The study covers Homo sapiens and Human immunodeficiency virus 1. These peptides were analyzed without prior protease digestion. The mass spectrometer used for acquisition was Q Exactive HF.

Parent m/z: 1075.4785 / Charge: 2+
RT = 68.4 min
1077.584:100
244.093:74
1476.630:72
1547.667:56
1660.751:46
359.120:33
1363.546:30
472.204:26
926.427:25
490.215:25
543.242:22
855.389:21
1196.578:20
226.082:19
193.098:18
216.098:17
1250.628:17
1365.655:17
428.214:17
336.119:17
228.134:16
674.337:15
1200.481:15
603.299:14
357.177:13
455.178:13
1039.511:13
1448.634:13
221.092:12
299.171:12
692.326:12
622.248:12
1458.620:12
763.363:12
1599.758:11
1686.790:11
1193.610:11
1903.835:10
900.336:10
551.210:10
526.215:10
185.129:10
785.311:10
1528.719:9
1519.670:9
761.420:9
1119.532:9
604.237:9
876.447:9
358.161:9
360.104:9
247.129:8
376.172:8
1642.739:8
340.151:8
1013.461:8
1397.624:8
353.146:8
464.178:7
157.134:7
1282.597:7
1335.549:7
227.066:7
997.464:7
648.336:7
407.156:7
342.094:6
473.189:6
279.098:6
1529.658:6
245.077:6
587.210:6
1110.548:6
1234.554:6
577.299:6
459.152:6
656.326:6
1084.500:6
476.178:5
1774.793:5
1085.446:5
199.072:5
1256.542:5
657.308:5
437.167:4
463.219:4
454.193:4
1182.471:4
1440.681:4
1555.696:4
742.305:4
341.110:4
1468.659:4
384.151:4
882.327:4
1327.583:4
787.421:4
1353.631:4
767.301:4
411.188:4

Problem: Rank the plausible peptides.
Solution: GYDQSAYDGKDYIALNEDL (confidence 99%)

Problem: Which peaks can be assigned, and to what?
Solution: 244.093 is DQ internal, 1476.630 is b13, 1547.667 is b14, 1660.751 is b15, 359.120 is NED internal, 1363.546 is b12, 472.204 is y4-18, 490.215 is y4, 193.098 is a2, 216.098 is QS internal, 1250.628 is y11, 1365.655 is y12, 428.214 is ALNE internal, 336.119 is b3, 228.134 is LN internal, 674.337 is y6, 1200.481 is b11, 603.299 is y5, 357.177 is LNE internal, 1448.634 is a13, 221.092 is b2, 299.171 is ALN internal, 622.248 is b6, 1458.620 is b13-18, 1599.758 is y14, 1686.790 is y15, 1193.610 is y10, 1903.835 is b17, 900.336 is b8, 551.210 is b5, 185.129 is IA internal, 785.311 is b7, 1528.719 is y13, 1519.670 is a14, 604.237 is b6-18, 358.161 is y3-18, 247.129 is y2, 376.172 is y3, 1642.739 is b15-18, 464.178 is b4, 157.134 is IA-28 internal, 1335.549 is a12, 227.066 is ED-18 internal, 407.156 is YDQ internal, 473.189 is y4-17, 279.098 is YD internal, 1529.658 is b14-18, 245.077 is ED internal, 656.326 is y6-18, 1774.793 is b16, 1085.446 is b10, 657.308 is y6-17, 437.167 is SAYD internal, 463.219 is DYIA internal, 1182.471 is b11-18, 341.110 is NED-18 internal, 882.327 is b8-18, 787.421 is y7, 767.301 is b7-18

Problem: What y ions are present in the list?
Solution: y2, y3, y4, y5, y6, y7, y10, y11, y12, y13, y14 and y15.

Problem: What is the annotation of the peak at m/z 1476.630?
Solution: Ion: b13. m/z: 1476.630. Corresponds to the first 13 residues (GYDQSAYDGKDYI), charge 1+.

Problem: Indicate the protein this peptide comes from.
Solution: HLA class I histocompatibility antigen, C alpha chain (HLA-C, P10321, Homo sapiens), residues 136 to 154.

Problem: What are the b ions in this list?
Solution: b2, b3, b4, b5, b6, b7, b8, b10, b11, b12, b13, b14, b15, b16 and b17.